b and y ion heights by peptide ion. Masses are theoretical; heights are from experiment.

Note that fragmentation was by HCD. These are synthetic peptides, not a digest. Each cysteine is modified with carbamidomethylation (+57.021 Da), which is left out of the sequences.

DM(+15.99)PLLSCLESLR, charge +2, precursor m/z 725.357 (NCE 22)
175.119 | 20 "y1",
263.070 | 340 "b2",
360.122 | 20 "b3",
375.235 | 50 "y3",
473.206 | 200 "b4",
504.278 | 30 "y4",
586.291 | 160 "b5",
594.326 | 1000 "y10²⁺",
617.362 | 30 "y5",
667.844 | 30 "y11²⁺",
673.323 | 30 "b6",
777.392 | 70 "y6",
864.424 | 370 "y7",
977.508 | 230 "y8",
1075.480 | 10 "b9",
1090.593 | 30 "y9",
1187.645 | 480 "y10"

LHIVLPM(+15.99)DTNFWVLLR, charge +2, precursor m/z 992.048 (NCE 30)
175.119 | 50 "y1",
251.150 | 1000 "b2",
364.234 | 930 "b3",
401.287 | 30 "y3",
463.303 | 560 "b4",
576.387 | 280 "b5",
686.435 | 10 "y5",
704.358 | 70 "y11²⁺",
935.502 | 10 "b8",
947.546 | 30 "y7",
1048.594 | 110 "y8",
1163.621 | 40 "y9",
1407.709 | 390 "y11",
1520.793 | 90 "y12",
1619.861 | 60 "y13",
1732.945 | 20 "y14"

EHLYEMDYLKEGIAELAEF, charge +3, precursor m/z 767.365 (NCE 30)
166.086 | 1000 "y1",
267.109 | 550 "b2",
295.129 | 200 "y2",
366.166 | 75 "y3",
380.193 | 475 "b3",
479.250 | 38 "y4",
543.256 | 162 "b4",
610.332 | 38 "y11²⁺",
672.299 | 213 "b5",
726.329 | 38 "b11²⁺",
754.840 | 137 "b12²⁺",
803.339 | 162 "b6",
811.382 | 150 "b13²⁺",
846.901 | 213 "b14²⁺",
911.422 | 675 "b15²⁺",
918.366 | 213 "b7",
967.964 | 150 "b16²⁺",
1003.482 | 100 "b17²⁺",
1081.430 | 300 "b8",
1194.514 | 413 "b9",
1322.609 | 38 "b10",
1451.651 | 25 "b11",
1508.673 | 38 "b12"

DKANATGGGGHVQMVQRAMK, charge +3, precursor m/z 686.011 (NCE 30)
147.113 | 135 "y1",
244.129 | 297 "b2",
278.153 | 27 "y2",
315.166 | 243 "b3",
349.190 | 27 "y3",
429.209 | 81 "b4",
483.723 | 324 "b11²⁺",
496.262 | 27 "y8²⁺",
500.246 | 108 "b5",
505.292 | 54 "y4",
533.257 | 81 "b12²⁺",
545.797 | 108 "y9²⁺",
597.286 | 135 "b13²⁺",
601.294 | 54 "b6",
614.326 | 81 "y10²⁺",
633.350 | 135 "y5",
642.837 | 27 "y11²⁺",
658.315 | 27 "b7",
662.807 | 27 "b14²⁺",
671.348 | 81 "y12²⁺",
699.858 | 135 "y13²⁺",
728.369 | 459 "y14²⁺",
732.419 | 162 "y6",
778.893 | 784 "y15²⁺",
814.411 | 487 "y16²⁺",
829.380 | 54 "b10",
854.421 | 54 "b17²⁺",
863.459 | 324 "y7",
871.433 | 648 "y17²⁺",
889.939 | 54 "b18²⁺",
906.951 | 1000 "y18²⁺",
955.460 | 27 "b19²⁺",
966.439 | 81 "b11",
991.518 | 378 "y8",
1090.586 | 135 "y9"

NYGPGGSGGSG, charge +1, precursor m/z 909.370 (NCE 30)
278.114 | 60 "b2",
364.146 | 60 "y5",
421.168 | 70 "y6",
432.188 | 60 "b4",
546.231 | 70 "b6",
575.242 | 1000 "y8",
632.263 | 700 "y9",
633.263 | 50 "b7",
690.284 | 60 "b8",
795.327 | 130 "y10"

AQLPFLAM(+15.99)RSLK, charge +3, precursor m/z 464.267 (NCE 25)
147.113 | 20 "y1",
200.103 | 480 "b2",
313.187 | 70 "b3",
417.747 | 10 "y7²⁺",
491.281 | 40 "y8²⁺",
539.807 | 1000 "y9²⁺",
596.350 | 790 "y10²⁺",
660.379 | 40 "y11²⁺",
721.403 | 30 "y6",
834.487 | 30 "y7",
981.555 | 20 "y8"

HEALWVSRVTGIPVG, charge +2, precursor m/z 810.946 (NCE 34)
175.108 | 110 "y2",
267.109 | 1000 "b2",
272.160 | 920 "y3",
338.146 | 360 "b3",
451.230 | 270 "b4",
618.828 | 420 "b11²⁺",
637.309 | 130 "b5",
675.370 | 250 "b12²⁺",
723.896 | 80 "b13²⁺",
736.378 | 90 "b6",
885.515 | 210 "y9",
984.584 | 350 "y10",
1170.663 | 560 "y11",
1236.648 | 270 "b11",
1283.747 | 300 "y12",
1349.732 | 470 "b12",
1354.784 | 770 "y13",
1483.827 | 310 "y14"

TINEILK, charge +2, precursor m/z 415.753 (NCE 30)
147.113 | 222 "y1",
215.139 | 206 "b2",
260.197 | 238 "y2",
329.182 | 48 "b3",
373.281 | 111 "y3",
458.225 | 32 "b4",
502.324 | 79 "y4",
616.366 | 1000 "y5",
729.451 | 143 "y6"

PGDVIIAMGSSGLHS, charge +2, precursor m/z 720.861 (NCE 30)
106.050 | 10 "y1",
155.081 | 70 "b2",
243.109 | 340 "y2",
270.108 | 720 "b3",
356.193 | 40 "y3",
369.177 | 1000 "b4",
413.214 | 70 "y4",
482.261 | 620 "b5",
500.246 | 60 "y5",
587.278 | 60 "y6",
595.345 | 140 "b6",
644.300 | 320 "y7",
666.382 | 110 "b7",
668.340 | 30 "b14²⁺",
775.340 | 290 "y8",
797.423 | 20 "b8",
846.377 | 590 "y9",
959.461 | 560 "y10",
1072.546 | 240 "y11",
1085.530 | 20 "b12",
1171.614 | 30 "y12",
1198.614 | 20 "b13",
1286.641 | 20 "y13",
1343.662 | 40 "y14"

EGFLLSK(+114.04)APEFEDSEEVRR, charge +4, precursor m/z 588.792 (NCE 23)
187.071 | 10 "b2",
334.140 | 50 "b3",
388.206 | 20 "y6²⁺",
445.720 | 10 "y7²⁺",
447.224 | 30 "b4",
464.885 | 510 "y11³⁺",
480.761 | 10 "b8²⁺",
488.564 | 60 "y12³⁺",
510.241 | 40 "y8²⁺",
560.308 | 40 "b5",
569.276 | 90 "y13³⁺",
583.775 | 100 "y9²⁺",
598.287 | 420 "y14³⁺",
635.982 | 260 "y15³⁺",
647.340 | 20 "b6",
648.297 | 80 "y10²⁺",
673.676 | 90 "y16³⁺",
696.823 | 1000 "y11²⁺",
722.699 | 30 "y17³⁺",
732.342 | 160 "y12²⁺",
741.706 | 20 "y18³⁺",
889.478 | 10 "b7",
896.927 | 30 "y14²⁺",
897.415 | 20 "b15²⁺",
960.515 | 40 "b8"

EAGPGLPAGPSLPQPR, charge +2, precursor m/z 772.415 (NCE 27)
272.172 | 30 "y2",
412.183 | 20 "b5",
497.283 | 220 "y4",
510.285 | 170 "y10²⁺",
525.267 | 260 "b6",
566.827 | 20 "y11²⁺",
643.864 | 130 "y13²⁺",
672.375 | 110 "y14²⁺",
693.357 | 20 "b8",
750.378 | 10 "b9",
794.452 | 60 "y7",
851.473 | 100 "y8",
922.510 | 30 "y9",
1019.563 | 1000 "y10",
1047.547 | 10 "b12",
1132.647 | 20 "y11",
1189.669 | 10 "y12"

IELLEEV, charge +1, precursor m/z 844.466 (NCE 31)
118.086 | 60 "y1",
243.134 | 1000 "b2",
247.129 | 50 "y2",
356.218 | 870 "b3",
376.171 | 50 "y3",
469.302 | 90 "b4",
489.255 | 20 "y4",
598.345 | 50 "b5",
602.340 | 20 "y5",
727.387 | 30 "b6"

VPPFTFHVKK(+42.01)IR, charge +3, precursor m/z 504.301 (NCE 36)
175.119 | 250 "y1",
197.128 | 170 "b2",
288.203 | 70 "y2",
343.240 | 40 "y5²⁺",
411.769 | 230 "y6²⁺",
458.309 | 170 "y3",
485.303 | 150 "y7²⁺",
535.827 | 340 "y8²⁺",
586.404 | 510 "y4",
609.361 | 480 "y9²⁺",
657.888 | 1000 "y10²⁺",
685.472 | 500 "y5",
706.414 | 110 "y11²⁺",
822.531 | 440 "y6",
969.599 | 190 "y7",
1070.647 | 250 "y8",
1217.715 | 60 "y9"

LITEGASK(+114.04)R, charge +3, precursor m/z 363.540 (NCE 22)
175.119 | 40 "y1",
227.175 | 240 "b2",
252.648 | 30 "y3²⁺",
288.167 | 30 "y4²⁺",
316.677 | 60 "y5²⁺",
328.223 | 20 "b3",
381.199 | 60 "y6²⁺",
417.257 | 40 "y2",
431.723 | 600 "y7²⁺",
488.265 | 110 "y8²⁺",
504.289 | 210 "y3",
514.287 | 30 "b5",
575.326 | 150 "y4",
632.347 | 1000 "y5",
761.390 | 130 "y6",
862.438 | 40 "y7"